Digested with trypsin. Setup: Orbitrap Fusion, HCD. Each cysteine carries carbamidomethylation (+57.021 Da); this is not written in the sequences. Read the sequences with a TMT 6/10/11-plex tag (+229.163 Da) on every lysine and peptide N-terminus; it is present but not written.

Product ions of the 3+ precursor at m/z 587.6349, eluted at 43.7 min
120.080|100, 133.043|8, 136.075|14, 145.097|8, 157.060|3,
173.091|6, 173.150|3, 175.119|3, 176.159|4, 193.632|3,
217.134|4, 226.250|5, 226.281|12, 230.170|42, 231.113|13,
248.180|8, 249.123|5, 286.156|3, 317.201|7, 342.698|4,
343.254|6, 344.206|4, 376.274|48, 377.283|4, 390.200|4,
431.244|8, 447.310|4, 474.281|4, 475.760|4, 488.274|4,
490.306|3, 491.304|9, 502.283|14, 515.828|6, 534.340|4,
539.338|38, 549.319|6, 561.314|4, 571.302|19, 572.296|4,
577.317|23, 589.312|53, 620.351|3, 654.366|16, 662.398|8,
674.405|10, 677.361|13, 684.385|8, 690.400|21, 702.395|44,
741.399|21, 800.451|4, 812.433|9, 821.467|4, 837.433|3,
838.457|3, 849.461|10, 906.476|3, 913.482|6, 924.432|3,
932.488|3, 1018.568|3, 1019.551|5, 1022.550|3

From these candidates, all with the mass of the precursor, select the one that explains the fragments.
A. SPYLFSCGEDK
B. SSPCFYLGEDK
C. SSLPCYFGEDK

A, that is, SPYLFSCGEDK. Looking at matched b and y ions, we get 8 for A, 5 for B and 5 for C.

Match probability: 0.99
Peak labels:
376.274	y1
491.304	y2
620.351	y3
677.361	y4
924.432	y6
317.201	b1
577.317	b3
690.400	b4
474.281	y2-NH3
906.476	b6-H2O
549.319	a3
120.080	immonium F
133.043	immonium C(cam)
136.075	immonium Y
230.170	intact tag